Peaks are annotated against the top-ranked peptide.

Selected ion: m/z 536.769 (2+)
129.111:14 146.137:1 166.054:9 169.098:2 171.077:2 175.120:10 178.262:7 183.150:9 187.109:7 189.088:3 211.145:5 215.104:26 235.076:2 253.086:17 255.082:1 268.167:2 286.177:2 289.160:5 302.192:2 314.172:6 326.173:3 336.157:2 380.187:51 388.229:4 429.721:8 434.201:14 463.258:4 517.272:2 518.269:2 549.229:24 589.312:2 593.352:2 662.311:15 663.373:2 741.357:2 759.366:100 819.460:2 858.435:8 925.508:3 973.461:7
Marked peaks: {"175.120": "y1 +R", "434.201": "y4 +SGD", "549.229": "y5 +D", "662.311": "y6 +I", "759.366": "y7 +P", "380.187": "y7++", "858.435": "y8 +V", "429.721": "y8++", "973.461": "y9 +D", "215.104": "b2 +VD", "314.172": "b3 +V", "741.357": "y7-H2O", "187.109": "a2", "286.177": "a3", "183.150": "internal-PI-CO", "211.145": "internal-PI", "326.173": "internal-PID"}
Leading candidate: VDVPIDSGDR
Probability correct: 99%
Also possible: none
Chemical formula: C44H73N13O18
Calculated monoisotopic mass: 1071.5197 Da
Cleavages seen: 7 of 9
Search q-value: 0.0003
Protein: Lipid A oxidase (Involved in formation of 2-aminogluconate) protein (lpxQ, Q2KC13)
Protein positions: 197-206
Precursor neutral mass: 1071.523 Da

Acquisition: In terms of species, the sample is from Rhizobium etli CFN 42. The digesting enzyme was trypsin. Measured on LTQ (HCD).